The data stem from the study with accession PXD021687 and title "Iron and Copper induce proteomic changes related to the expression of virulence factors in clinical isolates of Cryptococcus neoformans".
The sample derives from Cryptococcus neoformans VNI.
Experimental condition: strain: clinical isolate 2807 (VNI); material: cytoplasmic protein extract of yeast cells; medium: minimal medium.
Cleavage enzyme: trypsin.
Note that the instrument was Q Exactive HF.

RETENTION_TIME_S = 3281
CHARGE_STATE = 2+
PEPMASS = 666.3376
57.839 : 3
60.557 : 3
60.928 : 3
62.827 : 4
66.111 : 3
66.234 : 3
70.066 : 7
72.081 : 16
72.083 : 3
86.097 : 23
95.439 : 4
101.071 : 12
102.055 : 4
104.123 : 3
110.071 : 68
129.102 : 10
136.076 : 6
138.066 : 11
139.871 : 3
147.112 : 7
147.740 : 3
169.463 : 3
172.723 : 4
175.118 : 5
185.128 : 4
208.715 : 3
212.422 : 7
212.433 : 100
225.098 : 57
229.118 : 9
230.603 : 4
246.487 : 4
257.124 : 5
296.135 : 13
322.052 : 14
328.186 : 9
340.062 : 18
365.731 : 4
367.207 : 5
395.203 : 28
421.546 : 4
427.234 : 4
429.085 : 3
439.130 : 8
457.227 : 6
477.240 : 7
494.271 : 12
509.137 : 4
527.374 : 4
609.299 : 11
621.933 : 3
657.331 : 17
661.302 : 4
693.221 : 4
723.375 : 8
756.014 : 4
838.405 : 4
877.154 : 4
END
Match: HSAVVDFVSAGSR
Estimated confidence: almost certain
Other possibilities: n/a
Modified residues: none | Theoretical neutral mass: 1330.6630 Da | Precursor mass error: -1.7 ppm | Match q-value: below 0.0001 | Protein's organism: Cryptococcus neoformans | Order not fixed by the main ion series: H1-S2, F7-V8, S9-S12
Interpreted peaks: {"72.081": "imm. V", "110.071": "imm. H", "175.118": "y1", "225.098": "b2", "296.135": "b3", "367.207": "a4", "395.203": "b4", "477.240": "y5", "494.271": "b5", "609.299": "b6", "657.331": "prec-H2O++", "723.375": "y7", "838.405": "y8"}